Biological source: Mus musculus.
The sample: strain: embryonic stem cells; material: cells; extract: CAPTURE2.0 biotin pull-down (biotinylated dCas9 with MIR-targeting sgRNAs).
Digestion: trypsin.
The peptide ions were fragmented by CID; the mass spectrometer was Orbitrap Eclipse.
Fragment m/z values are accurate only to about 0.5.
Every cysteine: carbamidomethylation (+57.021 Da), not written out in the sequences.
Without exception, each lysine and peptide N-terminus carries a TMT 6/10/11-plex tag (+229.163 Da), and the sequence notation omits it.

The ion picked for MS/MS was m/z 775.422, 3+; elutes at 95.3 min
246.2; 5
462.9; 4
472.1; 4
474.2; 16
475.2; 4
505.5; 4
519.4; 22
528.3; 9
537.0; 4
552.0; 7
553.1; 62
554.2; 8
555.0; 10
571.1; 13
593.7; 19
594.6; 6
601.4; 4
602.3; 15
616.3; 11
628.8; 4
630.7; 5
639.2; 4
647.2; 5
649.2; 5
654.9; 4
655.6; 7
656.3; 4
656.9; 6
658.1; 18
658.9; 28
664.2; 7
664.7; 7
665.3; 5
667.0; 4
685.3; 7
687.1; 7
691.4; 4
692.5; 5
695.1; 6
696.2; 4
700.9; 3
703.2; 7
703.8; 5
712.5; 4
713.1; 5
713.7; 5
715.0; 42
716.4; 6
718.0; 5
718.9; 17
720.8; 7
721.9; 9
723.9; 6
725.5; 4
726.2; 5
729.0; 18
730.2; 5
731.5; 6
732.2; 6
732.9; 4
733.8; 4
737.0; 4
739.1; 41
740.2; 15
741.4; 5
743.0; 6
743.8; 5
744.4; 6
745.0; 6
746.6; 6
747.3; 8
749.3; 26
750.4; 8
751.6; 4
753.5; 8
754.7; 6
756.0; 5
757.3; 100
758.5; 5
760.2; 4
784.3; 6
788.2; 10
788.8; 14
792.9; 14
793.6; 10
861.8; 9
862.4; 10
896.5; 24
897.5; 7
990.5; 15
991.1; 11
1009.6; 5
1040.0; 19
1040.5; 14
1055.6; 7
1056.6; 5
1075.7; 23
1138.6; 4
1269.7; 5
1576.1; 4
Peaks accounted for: {"y2": 246.2, "y4": 474.2, "y4 M+1": 475.2, "b8 2+": 528.3, "b9 2+": 593.7, "y5": 602.3, "b4": 616.3, "b10 2+": 658.1, "b11 2+": 715.0, "y6": 749.3, "y6 M+1": 750.4, "b12 2+": 788.8, "b13 2+": 862.4, "y7": 896.5, "y7 M+1": 897.5, "b15 2+": 990.5, "y8": 1009.6, "b16 2+": 1040.0, "b8": 1055.6, "b8 M+1": 1056.6, "b17 2+": 1075.7, "y9": 1138.6, "y10": 1269.7}
Best candidate: LVSSPQTIMELFFQEVAR [90%]
PTMs: only the fixed ones
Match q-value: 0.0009
Protein match: Nuclear pore complex protein Nup160 (Nup160, Q9Z0W3)
Organism: Mus musculus
Precursor neutral mass: 2323.244 Da